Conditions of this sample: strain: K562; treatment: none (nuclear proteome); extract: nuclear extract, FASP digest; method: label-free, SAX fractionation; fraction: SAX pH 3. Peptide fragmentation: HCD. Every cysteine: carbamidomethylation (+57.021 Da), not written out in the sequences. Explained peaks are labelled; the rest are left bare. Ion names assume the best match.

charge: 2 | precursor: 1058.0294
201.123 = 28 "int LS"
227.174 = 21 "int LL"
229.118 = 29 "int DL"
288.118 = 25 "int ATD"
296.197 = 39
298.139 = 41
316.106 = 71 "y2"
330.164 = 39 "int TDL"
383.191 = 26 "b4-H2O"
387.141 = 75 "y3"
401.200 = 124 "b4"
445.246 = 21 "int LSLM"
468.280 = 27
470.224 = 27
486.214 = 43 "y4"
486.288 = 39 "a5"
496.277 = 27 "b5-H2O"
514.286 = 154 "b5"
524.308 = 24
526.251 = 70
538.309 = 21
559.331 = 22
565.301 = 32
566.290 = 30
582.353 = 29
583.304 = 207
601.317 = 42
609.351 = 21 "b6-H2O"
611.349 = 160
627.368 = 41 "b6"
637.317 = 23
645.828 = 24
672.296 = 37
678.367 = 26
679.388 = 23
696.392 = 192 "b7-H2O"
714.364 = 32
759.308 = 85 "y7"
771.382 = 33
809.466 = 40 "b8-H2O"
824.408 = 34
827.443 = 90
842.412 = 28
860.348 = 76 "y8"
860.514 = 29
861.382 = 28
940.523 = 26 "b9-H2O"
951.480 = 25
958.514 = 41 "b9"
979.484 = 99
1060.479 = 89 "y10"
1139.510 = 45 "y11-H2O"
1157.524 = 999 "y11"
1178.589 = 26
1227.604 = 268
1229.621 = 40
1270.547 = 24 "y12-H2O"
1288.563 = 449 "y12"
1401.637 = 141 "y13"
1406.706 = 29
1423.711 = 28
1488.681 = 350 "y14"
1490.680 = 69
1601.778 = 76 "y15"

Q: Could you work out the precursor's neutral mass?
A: It is 2114.044 Da, since (m/z − 1.00728) × 2 gives that value.

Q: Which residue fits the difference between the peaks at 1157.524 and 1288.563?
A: A gap of 131.039 fits methionine (M), residue mass 131.040.

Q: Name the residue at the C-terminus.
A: That is cysteine (C).

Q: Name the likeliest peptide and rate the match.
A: LATDLLSLMPSLTSGEVAHC
P(correct): 0.99

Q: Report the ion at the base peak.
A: The ion observed at m/z 1157.524 is y11. It represents the last 11 residues (PSLTSGEVAHC), charge 1+.